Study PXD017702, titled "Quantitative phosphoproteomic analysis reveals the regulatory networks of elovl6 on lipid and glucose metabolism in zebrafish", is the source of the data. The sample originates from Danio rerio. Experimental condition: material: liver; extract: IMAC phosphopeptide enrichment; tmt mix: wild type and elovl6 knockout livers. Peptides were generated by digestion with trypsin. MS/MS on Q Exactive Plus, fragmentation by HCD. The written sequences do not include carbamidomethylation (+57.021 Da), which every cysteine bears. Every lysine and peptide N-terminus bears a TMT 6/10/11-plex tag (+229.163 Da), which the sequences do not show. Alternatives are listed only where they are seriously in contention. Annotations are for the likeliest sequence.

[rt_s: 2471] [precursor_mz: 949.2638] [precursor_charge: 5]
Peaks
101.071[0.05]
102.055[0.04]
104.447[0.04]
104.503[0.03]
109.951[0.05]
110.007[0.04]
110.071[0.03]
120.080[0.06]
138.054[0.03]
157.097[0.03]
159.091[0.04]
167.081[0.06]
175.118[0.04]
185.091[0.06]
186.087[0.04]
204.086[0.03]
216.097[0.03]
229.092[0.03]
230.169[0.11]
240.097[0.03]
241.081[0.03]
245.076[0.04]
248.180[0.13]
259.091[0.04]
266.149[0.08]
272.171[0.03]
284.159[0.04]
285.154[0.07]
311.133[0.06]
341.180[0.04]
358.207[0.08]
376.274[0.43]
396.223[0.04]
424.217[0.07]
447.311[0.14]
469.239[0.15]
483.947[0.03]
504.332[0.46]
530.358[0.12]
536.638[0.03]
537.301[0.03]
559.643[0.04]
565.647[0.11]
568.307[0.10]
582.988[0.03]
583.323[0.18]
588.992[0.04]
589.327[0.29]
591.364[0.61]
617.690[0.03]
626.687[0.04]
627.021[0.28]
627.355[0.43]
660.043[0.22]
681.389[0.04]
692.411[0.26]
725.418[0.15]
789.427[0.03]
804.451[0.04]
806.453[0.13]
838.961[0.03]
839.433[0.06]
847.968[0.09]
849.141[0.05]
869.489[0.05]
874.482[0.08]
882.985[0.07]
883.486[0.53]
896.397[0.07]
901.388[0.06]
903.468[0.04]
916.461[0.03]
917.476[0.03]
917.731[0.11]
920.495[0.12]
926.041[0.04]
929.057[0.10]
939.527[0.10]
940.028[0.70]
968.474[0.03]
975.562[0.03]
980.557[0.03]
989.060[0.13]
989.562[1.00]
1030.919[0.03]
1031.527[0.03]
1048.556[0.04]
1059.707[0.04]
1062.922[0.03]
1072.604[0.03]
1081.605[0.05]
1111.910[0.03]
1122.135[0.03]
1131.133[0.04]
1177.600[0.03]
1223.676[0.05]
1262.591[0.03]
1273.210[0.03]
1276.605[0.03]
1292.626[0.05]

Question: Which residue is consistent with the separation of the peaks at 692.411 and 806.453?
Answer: The match is asparagine (N): gap 114.042, residue mass 114.043.

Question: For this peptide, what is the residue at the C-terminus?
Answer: Lysine, i.e. K.

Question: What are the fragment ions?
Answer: y(1) at 376.274; y(2) at 447.311; y(3) at 504.332; y(4) at 591.364; y(5) at 692.411; y(6) at 806.453; y(7) at 920.495; y(8) at 1048.556; y(9) at 1177.600; y(10) at 1292.626; b(3) at 1059.707; b(3)(2+) at 530.358; b(7)(2+) at 725.418; b(7)(3+) at 483.947; b(9)(2+) at 804.451; b(9)(3+) at 536.638; b(10)(2+) at 847.968; b(10)(3+) at 565.647; b(11)(2+) at 883.486; b(11)(3+) at 589.327; b(12)(2+) at 940.028; b(12)(3+) at 627.021; b(13)(2+) at 989.562; b(13)(3+) at 660.043; b(15)(2+) at 1081.605; b(16)(2+) at 1131.133; b(18)(2+) at 1223.676; b(19)(2+) at 1273.210; b(19)(3+) at 849.141; y(6)-NH3 at 789.427; y(7)-NH3 at 903.468; y(8)-NH3 at 1031.527; b(10)-H2O(2+) at 838.961; b(11)-H2O(2+) at 874.482; b(13)-H2O(2+) at 980.557; b(15)-H2O(2+) at 1072.604; b(16)-H2O(2+) at 1122.135; int(VG) at 157.097; int(PS-H2O) at 167.081; int(PS) at 185.091; int(GQ) at 186.087; int(NT) at 216.097; int(NN) at 229.092; int(ED) at 245.076; int(VPS-H2O) at 266.149; int(VPS) at 284.159; int(VGQ) at 285.154; int(PSVG) at 341.180; int(PSVGQ) at 469.239; int(PSVGQV) at 568.307; Q immonium at 101.071; E immonium at 102.055; tag ion at 230.169; b(12)(3+) M+1 at 627.355

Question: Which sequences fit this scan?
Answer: KKDGMSDSASAIVPSVGQVLT(ph)DS(ph)EAEDEQNNTSGAK, probability 0.95

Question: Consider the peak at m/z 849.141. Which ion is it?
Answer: The peak at m/z 849.141 belongs to b(19)(3+), i.e. the first 19 residues (KKDGMSDSASAIVPSVGQV), charge 3+.